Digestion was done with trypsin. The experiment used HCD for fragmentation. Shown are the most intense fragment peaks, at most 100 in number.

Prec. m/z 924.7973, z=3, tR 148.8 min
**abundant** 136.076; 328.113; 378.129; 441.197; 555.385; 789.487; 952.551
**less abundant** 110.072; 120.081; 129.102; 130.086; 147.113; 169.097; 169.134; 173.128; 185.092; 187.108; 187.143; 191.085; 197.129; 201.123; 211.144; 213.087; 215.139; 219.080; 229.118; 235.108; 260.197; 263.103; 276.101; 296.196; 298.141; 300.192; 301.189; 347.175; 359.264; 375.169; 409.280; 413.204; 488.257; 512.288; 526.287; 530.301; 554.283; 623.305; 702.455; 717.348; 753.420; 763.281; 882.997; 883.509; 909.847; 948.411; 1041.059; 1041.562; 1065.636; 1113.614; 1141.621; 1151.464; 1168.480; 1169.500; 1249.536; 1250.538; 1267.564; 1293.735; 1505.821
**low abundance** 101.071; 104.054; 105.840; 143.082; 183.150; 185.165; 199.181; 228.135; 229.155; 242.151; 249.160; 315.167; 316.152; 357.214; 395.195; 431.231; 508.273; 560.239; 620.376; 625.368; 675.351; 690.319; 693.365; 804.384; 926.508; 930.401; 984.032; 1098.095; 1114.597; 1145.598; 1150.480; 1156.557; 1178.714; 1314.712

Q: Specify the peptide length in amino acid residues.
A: It contains 26 residues.

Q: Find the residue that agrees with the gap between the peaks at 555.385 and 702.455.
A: Gap 147.070: phenylalanine (F), residue mass 147.068.

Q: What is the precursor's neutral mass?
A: 2771.370 Da; that is (m/z − 1.00728) times 3.

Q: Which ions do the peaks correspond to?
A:
immonium M	104.05
immonium F	120.08
y1-18	129.10
y1-17	130.09
immonium Y	136.08
y1	147.11
int(VP-28)	169.13
int(IS-28)	173.13
int(PD-28)	185.09
a2	191.09
int(VP)	197.13
int(IS)	201.12
int(PD)	213.09
b2	219.08
int(DL)	229.12
int(SF)	235.11
y2	260.20
b3	276.10
int(PVV)	296.20
int(ISD-18)	298.14
int(VIS)	300.19
int(ISD)	316.15
int(PDD)	328.11
a4	347.18
int(GVIS)	357.21
y3	359.26
b4	375.17
int(PVVI)	409.28
int(SFPV)	431.23
int(PDDL)	441.20
b5	488.26
int(PDDLL)	554.28
y5	555.39
b7	690.32
y6	702.46
int(PDDLLY)	717.35
y13(2+)	753.42
y7	789.49
b10-18	930.40
b10	948.41
y8	952.55
y9	1065.64
b12-18	1150.48
b12-17	1151.46
b12	1168.48
y10	1178.71
b13-17	1250.54
b13	1267.56
y11	1293.74
y13	1505.82

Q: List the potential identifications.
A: SMGVISDGNSYGVPDDLLYSFPVVIK
ID confidence: confident

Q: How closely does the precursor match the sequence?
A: m/z (calc) = 924.7982; error = -1.0 ppm.

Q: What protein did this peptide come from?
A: Malate dehydrogenase, cytoplasmic (MDH1, P40925), residues 268 to 293.

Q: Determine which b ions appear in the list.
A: b2, b3, b4, b5, b7, b10, b12 and b13.

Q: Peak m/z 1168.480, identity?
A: m/z 1168.480 is identified as b12, representing the first 12 residues (SMGVISDGNSYG), charge 1+.